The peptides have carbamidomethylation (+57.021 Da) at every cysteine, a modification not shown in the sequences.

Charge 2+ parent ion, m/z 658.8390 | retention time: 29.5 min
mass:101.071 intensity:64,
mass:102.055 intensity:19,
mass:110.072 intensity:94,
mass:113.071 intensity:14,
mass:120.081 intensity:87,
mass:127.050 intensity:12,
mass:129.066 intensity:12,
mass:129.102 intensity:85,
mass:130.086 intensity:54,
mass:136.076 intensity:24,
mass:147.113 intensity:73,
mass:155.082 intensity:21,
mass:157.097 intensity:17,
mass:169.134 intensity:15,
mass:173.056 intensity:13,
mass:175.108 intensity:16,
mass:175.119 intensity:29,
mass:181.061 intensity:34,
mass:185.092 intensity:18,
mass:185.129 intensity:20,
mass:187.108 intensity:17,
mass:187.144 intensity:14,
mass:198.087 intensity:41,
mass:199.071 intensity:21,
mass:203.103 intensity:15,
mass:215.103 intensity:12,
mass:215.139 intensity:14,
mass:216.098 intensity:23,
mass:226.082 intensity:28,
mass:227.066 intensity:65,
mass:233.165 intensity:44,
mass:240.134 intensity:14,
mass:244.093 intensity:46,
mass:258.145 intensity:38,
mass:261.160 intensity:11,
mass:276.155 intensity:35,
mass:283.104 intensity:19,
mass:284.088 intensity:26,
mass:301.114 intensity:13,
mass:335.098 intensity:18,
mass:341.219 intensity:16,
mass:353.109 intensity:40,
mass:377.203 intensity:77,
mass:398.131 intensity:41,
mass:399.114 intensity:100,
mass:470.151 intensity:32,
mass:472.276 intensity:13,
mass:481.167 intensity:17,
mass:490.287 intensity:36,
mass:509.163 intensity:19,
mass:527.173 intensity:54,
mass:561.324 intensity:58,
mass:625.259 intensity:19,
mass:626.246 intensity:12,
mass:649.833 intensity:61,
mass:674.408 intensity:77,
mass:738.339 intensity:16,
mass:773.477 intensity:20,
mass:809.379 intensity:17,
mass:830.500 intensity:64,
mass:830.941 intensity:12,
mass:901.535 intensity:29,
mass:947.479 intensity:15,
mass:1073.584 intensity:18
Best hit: QDGDAGVLALTEK
Confidence: high
Mods: none; Elemental formula: C55H93N15O22; Error: +1.1 ppm; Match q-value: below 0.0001; Order taken from the database: Q1-D2
Peaks accounted for:
101.071 → a1
102.055 → imm. E
129.066 → internal AG
129.102 → y1-H2O
130.086 → y1-NH3
147.113 → y1
157.097 → internal GV
173.056 → internal DG
185.129 → internal LA
187.144 → internal LT-CO
215.139 → internal LT
216.098 → a2
226.082 → b2-H2O
227.066 → b2-NH3
244.093 → b2
258.145 → y2-H2O
276.155 → y2
283.104 → b3-H2O
284.088 → b3-NH3
301.114 → b3
341.219 → internal AGVL
377.203 → y3
398.131 → b4-H2O
399.114 → b4-NH3
470.151 → b5-NH3
472.276 → y4-H2O
490.287 → y4
527.173 → b6-NH3
561.324 → y5
625.259 → b7-H2O
626.246 → b7-NH3
649.833 → precursor-H2O²⁺
674.408 → y6
738.339 → b8-H2O
773.477 → y7
809.379 → b9-H2O
830.500 → y8
901.535 → y9
1073.584 → y11

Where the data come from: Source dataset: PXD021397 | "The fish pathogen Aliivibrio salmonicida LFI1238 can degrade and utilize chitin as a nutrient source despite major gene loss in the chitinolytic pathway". The sample originates from Aliivibrio salmonicida LFI1238. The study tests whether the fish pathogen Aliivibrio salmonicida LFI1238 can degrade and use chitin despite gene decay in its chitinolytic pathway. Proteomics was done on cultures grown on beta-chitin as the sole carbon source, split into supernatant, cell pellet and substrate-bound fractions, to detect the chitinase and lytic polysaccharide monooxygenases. The sample: strain: LFI1238; medium: minimal medium with 1% beta-chitin as sole carbon source; time: mid-exponential phase. For digestion, trypsin was used. Precursors were fragmented using HCD; instrument: Q Exactive.